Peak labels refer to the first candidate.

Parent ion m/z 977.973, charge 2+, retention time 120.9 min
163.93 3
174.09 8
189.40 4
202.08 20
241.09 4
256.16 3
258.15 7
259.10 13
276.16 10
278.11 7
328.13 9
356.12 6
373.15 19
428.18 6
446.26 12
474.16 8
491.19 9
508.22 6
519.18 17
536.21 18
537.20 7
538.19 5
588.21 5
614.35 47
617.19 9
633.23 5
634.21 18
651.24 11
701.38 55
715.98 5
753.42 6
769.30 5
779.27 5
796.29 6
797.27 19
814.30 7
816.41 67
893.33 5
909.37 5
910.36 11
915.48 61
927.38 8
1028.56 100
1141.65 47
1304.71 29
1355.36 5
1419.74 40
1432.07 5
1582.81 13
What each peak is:
276.16,y2 +EK
446.26,y4 +GI
614.35,y6 +PA
701.38,y7 +S
816.41,y8 +D
915.48,y9 +V
1028.56,y10 +L
1141.65,y11 +I
1304.71,y12 +Y
1419.74,y13 +D
1582.81,y14 +Y
202.08,b2 +NS
259.10,b3 +G
373.15,b4 +N
536.21,b5 +Y
651.24,b6 +D
814.30,b7 +Y
927.38,b8 +I
258.15,y2-H2O
241.09,b3-H2O
356.12,b4-NH3
519.18,b5-NH3
633.23,b6-H2O
634.21,b6-NH3
796.29,b7-H2O
797.27,b7-NH3
909.37,b8-H2O
910.36,b8-NH3
174.09,a2
508.22,a5
278.11,internal NY
Peptide call: NSGNYDYILVDSPAGIEK (very strong, 99%)
Elemental formula: C86H131N21O31; Calculated mass: 1953.9320 Da; Intensity explained: 87%; Bond coverage: 13 of 17; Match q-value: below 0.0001; Taxon: Aquifex aeolicus; Observed mass: 1953.931 Da

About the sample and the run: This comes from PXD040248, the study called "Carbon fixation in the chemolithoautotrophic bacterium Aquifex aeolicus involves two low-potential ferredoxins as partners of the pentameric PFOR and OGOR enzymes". The sample originates from Aquifex aeolicus. The sample: strain: VF5; material: cells; medium: SME mineral medium with H2/CO2 and thiosulfate; time: late exponential phase; extract: soluble fraction. Protease used: trypsin. Spectra were acquired by HCD fragmentation; the instrument was Q Exactive.